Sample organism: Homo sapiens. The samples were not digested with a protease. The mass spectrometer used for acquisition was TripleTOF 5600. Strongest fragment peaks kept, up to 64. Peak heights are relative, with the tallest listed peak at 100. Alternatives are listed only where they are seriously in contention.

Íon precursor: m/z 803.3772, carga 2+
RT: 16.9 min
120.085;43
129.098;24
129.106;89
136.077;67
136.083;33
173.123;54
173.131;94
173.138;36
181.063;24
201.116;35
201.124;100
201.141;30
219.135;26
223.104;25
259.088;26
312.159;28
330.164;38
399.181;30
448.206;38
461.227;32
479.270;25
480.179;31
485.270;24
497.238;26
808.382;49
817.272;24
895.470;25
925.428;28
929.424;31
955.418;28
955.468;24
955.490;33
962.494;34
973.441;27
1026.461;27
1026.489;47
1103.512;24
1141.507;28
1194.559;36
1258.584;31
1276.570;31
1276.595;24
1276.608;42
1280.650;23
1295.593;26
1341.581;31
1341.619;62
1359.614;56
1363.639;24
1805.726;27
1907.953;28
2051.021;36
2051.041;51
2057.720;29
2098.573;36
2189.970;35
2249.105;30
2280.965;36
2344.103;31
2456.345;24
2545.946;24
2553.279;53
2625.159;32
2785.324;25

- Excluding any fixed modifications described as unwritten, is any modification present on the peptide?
  Yes, the peptide is modified: oxidation on M9.

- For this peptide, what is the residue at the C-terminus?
  That is glutamate (E).

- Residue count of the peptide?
  Number of residues: 14.

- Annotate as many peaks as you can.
  808.38 y7
955.47 y8 +F
1026.49 y9 +A
1276.60 y11 +SY
201.12 b2 +SL
330.16 b3 +E
1258.58 b11
1359.61 b12 +T
962.49 y9-CH4SO
312.16 b3-H2O
399.18 b4-H2O
1341.62 b12-H2O
173.13 a2
136.08 Y immonium

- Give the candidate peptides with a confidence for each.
  SLESYAFNM[Oxidation]KATVE
Confidence in the match: 0.99

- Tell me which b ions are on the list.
  b2, b3, b11 and b12.

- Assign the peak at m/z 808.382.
  The ion y7 gives the peak at m/z 808.382; it corresponds to the last 7 residues (NMKATVE), charge 1+.

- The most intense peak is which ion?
  Identity of m/z 201.124: b2 - the first 2 residues (SL), charge 1+.

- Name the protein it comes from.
  Heat shock cognate 71 kDa protein (HSPA8, P11142), residues 541 to 554.